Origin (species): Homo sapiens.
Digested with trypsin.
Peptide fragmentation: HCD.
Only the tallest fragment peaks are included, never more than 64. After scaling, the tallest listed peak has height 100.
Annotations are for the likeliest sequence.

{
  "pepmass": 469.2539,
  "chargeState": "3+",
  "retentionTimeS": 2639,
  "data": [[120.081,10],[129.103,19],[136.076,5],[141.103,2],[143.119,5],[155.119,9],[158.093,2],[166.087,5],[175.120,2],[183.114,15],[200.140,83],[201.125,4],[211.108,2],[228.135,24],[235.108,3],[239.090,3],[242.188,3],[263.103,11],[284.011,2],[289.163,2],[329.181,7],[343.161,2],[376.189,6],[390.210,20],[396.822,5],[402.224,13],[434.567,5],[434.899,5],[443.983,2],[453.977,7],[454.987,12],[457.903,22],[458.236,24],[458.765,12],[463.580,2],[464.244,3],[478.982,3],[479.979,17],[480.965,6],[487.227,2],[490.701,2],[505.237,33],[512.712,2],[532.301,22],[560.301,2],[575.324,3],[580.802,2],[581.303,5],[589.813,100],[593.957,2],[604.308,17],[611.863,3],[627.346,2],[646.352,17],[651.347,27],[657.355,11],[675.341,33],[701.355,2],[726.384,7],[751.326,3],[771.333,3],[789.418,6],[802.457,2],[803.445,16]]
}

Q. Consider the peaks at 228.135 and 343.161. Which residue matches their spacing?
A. The gap is 115.026, which matches aspartate (D), residue mass 115.027.

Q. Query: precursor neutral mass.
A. M = (m/z − 1.00728) × 3 = 1404.740 Da.

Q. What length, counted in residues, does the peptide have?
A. It has 12 residues.

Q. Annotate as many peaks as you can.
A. 589.813: y10++, 200.140: a2, 675.341: y6, 505.237: y4, 228.135: b2, 532.301: y9++, 390.210: y3, 604.308: y5, 646.352: y11++, 803.445: y7, 402.224: y7++, 458.765: y8++, 263.103: internal DF, 120.081: immonium F, 376.189: internal LDF, 581.303: y10-NH3++, 235.108: internal DF-CO, 242.188: internal LK, 289.163: y2, 175.120: y1, 211.108: b2-NH3, 580.802: y10-H2O++, 158.093: y1-NH3, 487.227: y4-H2O, 343.161: b3, 463.580: precursor-NH3+++, 802.457: b7

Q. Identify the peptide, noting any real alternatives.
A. NLDFLKAVDTNR
Probability: 0.99
Close rivals: none found

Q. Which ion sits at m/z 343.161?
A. Identity of m/z 343.161: b3 - the first 3 residues (NLD), charge 1+.